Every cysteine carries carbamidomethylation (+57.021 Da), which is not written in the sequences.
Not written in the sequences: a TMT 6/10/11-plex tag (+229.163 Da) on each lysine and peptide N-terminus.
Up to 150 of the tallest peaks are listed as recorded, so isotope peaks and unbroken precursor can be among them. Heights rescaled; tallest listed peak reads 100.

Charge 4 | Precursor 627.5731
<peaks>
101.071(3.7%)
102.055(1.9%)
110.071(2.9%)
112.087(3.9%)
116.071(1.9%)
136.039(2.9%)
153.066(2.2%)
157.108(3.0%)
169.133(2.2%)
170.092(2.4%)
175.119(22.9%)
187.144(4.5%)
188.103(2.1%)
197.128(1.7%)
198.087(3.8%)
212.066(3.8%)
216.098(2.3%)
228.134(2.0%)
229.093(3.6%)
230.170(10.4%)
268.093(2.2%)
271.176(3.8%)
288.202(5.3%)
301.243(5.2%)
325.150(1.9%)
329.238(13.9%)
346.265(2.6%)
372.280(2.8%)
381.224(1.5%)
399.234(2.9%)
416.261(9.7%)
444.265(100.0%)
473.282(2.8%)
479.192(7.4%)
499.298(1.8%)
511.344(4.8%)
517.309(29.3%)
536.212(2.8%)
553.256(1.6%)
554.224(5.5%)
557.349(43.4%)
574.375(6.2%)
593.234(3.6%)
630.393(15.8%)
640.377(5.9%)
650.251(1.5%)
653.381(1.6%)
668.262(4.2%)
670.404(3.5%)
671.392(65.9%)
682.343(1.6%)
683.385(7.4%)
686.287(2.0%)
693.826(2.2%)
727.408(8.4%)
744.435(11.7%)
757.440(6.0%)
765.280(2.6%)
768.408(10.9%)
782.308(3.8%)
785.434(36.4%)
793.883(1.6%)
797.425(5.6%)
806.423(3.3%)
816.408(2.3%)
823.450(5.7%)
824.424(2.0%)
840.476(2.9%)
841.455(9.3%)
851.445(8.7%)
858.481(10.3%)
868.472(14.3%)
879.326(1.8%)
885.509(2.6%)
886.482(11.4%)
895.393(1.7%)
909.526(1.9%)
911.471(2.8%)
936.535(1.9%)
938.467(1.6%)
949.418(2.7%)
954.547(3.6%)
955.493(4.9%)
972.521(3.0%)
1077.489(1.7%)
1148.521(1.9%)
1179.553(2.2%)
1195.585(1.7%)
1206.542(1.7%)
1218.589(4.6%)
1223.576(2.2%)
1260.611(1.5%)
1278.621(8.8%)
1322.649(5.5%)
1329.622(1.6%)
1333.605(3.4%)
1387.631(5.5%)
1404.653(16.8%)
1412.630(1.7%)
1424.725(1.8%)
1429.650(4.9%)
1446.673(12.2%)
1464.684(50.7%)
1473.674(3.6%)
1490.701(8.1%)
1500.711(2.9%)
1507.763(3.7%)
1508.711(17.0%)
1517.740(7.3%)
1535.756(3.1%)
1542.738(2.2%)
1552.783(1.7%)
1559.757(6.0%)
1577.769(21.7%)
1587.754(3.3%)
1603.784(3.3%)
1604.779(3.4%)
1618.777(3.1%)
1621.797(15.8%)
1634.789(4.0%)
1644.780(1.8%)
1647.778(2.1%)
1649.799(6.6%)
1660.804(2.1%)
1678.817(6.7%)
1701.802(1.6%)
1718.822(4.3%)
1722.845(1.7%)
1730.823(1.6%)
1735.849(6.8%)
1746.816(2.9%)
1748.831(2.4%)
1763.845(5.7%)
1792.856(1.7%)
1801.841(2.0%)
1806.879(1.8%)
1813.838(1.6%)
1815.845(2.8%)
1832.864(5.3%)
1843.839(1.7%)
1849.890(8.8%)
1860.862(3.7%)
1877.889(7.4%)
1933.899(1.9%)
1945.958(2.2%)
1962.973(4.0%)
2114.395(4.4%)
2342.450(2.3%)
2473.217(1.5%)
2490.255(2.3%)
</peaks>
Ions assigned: 175.119: y1; 288.202: y2; 416.261: y3; 517.309: y4; 630.393: y5; 744.435: y6; 858.481: y7; 972.521: y8; 1508.711: y13; 1621.797: y14; 1722.845: y15; 329.238: b1; 444.265: b2; 557.349: b3; 671.392: b4; 785.434: b5; 886.482: b6; 1223.576: b9; 1535.756: b12; 1649.799: b13; 1763.845: b14; 1877.889: b15; 157.108: y1-H2O; 271.176: y2-NH3; 399.234: y3-NH3; 499.298: y4-H2O; 727.408: y6-NH3; 841.455: y7-NH3; 955.493: y8-NH3; 1490.701: y13-H2O; 1603.784: y14-H2O; 1933.899: y17-NH3; 653.381: b4-H2O; 768.408: b5-NH3; 868.472: b6-H2O; 1206.542: b9-NH3; 1517.740: b12-H2O; 1746.816: b14-NH3; 1860.862: b15-NH3; 301.243: a1; 757.440: a5; 1195.585: a9; 1507.763: a12; 1735.849: a14; 1849.890: a15; 188.103: int. NT-CO; 198.087: int. NT-H2O; 216.098: int. NT; 228.134: int. LN; 229.093: int. NN; 101.071: imm. Q; 112.087: imm. R-NH3; 230.170: cleaved tag; 1604.779: y14-H2O iso1
Matches: {"VDLNNTIGEIAQNNNLTQLR with a calcium ion in place of two protons (+37.947 Da) (unlocalised)": "90%"}
Protein match: 2,3-bisphosphoglycerate-independent phosphoglycerate mutase (gpmI, P64269)
Protein positions: 305-324
Protein's organism: Staphylococcus aureus

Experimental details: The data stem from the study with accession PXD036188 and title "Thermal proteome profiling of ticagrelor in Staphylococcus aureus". This sample is of Staphylococcus aureus origin. Two-dimensional thermal proteome profiling (temperature and ticagrelor concentration) was used to find proteins whose stability or abundance changes when Staphylococcus aureus lysate or live cells are exposed to the antiplatelet drug ticagrelor. This was part of a study of drug combinations in Gram-positive bacteria, where ticagrelor synergised with cationic antibiotics. Sample details: tmt mix: ticagrelor doses and temperatures (2D thermal proteome profiling). Digestion enzyme: trypsin. What were the spectra measured on? Q Exactive.